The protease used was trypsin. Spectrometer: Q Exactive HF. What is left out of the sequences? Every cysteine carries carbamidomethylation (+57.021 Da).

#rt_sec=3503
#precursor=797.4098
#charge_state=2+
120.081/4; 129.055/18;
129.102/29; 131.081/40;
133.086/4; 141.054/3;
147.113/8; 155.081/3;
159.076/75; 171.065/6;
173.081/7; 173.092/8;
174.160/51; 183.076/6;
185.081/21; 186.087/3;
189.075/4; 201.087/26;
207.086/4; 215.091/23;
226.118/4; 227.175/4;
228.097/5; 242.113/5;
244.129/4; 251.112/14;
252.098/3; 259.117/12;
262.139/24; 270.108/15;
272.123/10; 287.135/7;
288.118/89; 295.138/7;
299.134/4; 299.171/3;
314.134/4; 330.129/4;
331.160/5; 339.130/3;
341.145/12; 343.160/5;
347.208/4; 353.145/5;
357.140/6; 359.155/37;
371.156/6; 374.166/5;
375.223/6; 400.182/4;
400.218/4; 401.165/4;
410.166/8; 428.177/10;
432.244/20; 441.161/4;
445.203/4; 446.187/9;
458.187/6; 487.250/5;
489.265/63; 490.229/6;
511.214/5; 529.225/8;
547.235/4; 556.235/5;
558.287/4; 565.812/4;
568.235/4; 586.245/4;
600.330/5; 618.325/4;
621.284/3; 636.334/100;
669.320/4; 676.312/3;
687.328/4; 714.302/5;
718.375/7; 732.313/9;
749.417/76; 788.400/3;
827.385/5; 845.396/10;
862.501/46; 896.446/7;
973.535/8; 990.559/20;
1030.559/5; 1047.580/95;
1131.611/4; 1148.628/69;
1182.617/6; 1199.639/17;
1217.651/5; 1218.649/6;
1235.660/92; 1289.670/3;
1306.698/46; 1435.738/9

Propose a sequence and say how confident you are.
- SAEASTGQIIFGGIDK	almost certain, 99%

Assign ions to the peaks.
120.081: imm(F); 129.102: y1-H2O; 131.081: a2; 147.113: y1; 159.076: b2; 173.092: AE-CO internal; 183.076: AE-H2O internal; 186.087: GQ internal; 201.087: AE internal; 227.175: II internal; 244.129: y2-H2O; 262.139: y2; 270.108: b3-H2O; 272.123: AEA internal; 287.135: TGQ internal; 288.118: b3; 299.171: GQI internal; 331.160: a4; 341.145: b4-H2O; 343.160: GGID internal; 359.155: b4; 374.166: STGQ internal; 375.223: y3; 400.218: TGQI internal; 428.177: b5-H2O; 432.244: y4; 446.187: b5; 489.265: y5; 529.225: b6-H2O; 547.235: b6; 565.812: y11-H2O 2+; 586.245: b7-H2O; 636.334: y6; 714.302: b8-H2O; 718.375: y14 2+; 732.313: b8; 749.417: y7; 788.400: parent-H2O 2+; 827.385: b9-H2O; 845.396: b9; 862.501: y8; 973.535: y9-NH3; 990.559: y9; 1030.559: y10-NH3; 1047.580: y10; 1131.611: y11-NH3; 1148.628: y11; 1217.651: y12-H2O; 1218.649: y12-H2O iso1; 1235.660: y12; 1289.670: y13-NH3; 1306.698: y13; 1435.738: y14